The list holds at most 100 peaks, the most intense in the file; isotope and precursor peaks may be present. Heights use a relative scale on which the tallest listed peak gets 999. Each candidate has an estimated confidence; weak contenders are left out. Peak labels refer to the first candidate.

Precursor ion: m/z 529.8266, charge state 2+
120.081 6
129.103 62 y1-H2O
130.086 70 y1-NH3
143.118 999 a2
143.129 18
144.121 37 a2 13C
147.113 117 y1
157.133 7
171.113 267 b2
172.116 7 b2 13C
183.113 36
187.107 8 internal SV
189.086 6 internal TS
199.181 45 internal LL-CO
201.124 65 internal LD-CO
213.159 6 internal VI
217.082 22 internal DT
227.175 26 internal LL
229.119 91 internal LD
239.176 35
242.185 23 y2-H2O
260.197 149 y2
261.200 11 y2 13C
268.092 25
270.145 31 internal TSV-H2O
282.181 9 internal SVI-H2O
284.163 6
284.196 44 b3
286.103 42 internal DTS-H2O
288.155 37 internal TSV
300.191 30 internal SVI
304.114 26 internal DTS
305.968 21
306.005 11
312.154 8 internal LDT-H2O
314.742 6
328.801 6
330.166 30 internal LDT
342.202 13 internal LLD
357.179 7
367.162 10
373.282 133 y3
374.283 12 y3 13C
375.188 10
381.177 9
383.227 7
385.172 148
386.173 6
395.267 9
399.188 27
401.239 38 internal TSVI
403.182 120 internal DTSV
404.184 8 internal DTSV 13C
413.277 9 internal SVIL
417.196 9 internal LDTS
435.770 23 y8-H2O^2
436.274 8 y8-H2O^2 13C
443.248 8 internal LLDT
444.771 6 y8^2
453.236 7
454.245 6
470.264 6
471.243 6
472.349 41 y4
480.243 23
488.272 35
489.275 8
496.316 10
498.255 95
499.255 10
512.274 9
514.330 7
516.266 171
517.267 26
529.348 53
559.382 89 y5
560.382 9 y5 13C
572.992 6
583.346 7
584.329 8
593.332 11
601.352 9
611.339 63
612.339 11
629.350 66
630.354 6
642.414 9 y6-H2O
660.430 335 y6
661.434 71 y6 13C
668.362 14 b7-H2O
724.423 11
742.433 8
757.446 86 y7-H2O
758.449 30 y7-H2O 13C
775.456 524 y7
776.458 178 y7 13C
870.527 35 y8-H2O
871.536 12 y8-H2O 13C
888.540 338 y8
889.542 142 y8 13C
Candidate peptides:
1. GLLDTSVILK (0.99)
Theoretical neutral mass: 1057.6383 Da | Precursor error: +0.3 ppm | Explained intensity: 81% | Bonds covered: 8 of 9 | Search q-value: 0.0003 | From protein: Phosphate butyryltransferase (Phosphotransbutyrylase) (ptb1, Q189Q9) | Species: Clostridioides difficile | Precursor neutral mass: 1057.639 Da | Residues whose order the peaks leave open: G1-L2

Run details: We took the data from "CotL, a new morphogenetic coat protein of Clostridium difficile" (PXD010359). Organism: Clostridioides difficile 630. Recorded for this sample: strain: 630; material: spores; extract: total spore proteins, urea 8 M. Proteins were proteolysed with trypsin. Data were collected with HCD fragmentation on Q Exactive HF.